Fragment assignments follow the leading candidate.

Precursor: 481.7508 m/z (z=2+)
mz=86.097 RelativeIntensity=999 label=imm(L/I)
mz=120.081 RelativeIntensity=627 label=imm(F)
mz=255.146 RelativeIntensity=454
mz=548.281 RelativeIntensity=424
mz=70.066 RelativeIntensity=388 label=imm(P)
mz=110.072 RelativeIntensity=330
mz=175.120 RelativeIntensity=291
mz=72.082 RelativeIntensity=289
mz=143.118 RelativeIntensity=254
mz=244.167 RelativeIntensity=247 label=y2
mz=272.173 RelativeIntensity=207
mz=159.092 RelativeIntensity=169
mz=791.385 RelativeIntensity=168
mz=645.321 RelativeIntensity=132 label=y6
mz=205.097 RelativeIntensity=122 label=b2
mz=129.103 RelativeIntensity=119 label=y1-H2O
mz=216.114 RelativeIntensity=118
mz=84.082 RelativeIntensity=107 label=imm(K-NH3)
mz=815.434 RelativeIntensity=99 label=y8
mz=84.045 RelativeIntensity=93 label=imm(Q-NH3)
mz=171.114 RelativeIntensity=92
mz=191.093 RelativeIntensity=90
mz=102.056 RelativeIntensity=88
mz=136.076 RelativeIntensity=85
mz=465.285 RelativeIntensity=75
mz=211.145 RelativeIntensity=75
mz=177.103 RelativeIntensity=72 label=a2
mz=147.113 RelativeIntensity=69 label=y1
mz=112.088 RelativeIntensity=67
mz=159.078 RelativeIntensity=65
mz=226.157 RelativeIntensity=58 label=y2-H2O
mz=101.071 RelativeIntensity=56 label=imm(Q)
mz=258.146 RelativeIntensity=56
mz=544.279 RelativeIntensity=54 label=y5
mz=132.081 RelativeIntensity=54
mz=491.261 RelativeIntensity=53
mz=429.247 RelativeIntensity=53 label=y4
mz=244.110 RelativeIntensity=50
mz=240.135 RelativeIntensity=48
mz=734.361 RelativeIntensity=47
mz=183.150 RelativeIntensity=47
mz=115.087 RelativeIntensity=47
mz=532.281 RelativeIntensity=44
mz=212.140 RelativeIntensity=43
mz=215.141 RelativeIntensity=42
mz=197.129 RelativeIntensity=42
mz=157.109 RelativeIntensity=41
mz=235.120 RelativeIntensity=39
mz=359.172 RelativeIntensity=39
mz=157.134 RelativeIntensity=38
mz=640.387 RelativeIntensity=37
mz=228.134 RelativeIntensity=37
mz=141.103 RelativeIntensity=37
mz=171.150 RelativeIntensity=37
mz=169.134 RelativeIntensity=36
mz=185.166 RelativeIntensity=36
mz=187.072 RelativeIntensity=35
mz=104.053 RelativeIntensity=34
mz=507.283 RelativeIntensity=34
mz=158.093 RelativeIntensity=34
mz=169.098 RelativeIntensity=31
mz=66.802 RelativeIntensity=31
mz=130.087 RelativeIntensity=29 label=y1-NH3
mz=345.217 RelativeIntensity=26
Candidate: FGLTDGQPK, 99%
Modified residues: none | Elemental formula: C43H67N11O14 | Precursor error: +0.2 ppm | Bond coverage: 7 of 8 | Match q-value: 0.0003 | Species: Streptomyces rimosus | Order not fixed by the main ion series: G6-Q7

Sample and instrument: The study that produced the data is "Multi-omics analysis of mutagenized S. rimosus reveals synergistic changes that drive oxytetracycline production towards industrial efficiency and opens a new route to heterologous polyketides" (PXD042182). Sample species: Streptomyces rimosus subsp. rimosus. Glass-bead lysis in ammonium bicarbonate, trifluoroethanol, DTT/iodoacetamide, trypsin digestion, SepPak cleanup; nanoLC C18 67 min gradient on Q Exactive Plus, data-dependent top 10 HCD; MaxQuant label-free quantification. Sample conditions: material: cells. The proteins had been digested by trypsin. The software merged each recognised isotope cluster into one peak at charge 1.